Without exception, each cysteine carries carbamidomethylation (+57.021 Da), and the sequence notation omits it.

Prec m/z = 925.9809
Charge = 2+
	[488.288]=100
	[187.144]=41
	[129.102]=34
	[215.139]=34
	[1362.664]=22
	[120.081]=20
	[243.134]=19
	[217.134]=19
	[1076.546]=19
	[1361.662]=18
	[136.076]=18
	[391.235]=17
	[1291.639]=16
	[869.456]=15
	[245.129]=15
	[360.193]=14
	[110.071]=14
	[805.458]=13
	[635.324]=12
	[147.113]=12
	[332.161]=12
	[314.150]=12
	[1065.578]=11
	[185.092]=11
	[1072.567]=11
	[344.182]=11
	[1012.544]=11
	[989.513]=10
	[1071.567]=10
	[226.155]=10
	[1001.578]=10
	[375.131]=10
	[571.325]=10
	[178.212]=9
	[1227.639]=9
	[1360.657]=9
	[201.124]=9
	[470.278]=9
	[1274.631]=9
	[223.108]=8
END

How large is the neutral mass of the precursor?
1849.947 Da, which is the difference m/z − 1.00728 multiplied by 2.

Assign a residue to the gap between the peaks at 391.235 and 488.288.
gap=97.053; residue=proline (P); residue mass=97.053

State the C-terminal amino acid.
K (lysine).

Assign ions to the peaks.
m/z 147.113: y1+ +K
m/z 391.235: y3+ +MI
m/z 488.288: y4+ +P
m/z 1012.544: b8+
m/z 129.102: y1-H2O+
m/z 470.278: y4-H2O+
m/z 571.325: y5-H3PO4+
m/z 1001.578: y9-H3PO4+
m/z 1072.567: y10-H3PO4+
m/z 332.161: int(ALM[Oxidation])
m/z 136.076: Y immonium

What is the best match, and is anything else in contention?
#1 KIYYIALM[Oxidation]GIT[Phospho]PMIK	very strong

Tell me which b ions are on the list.
b8.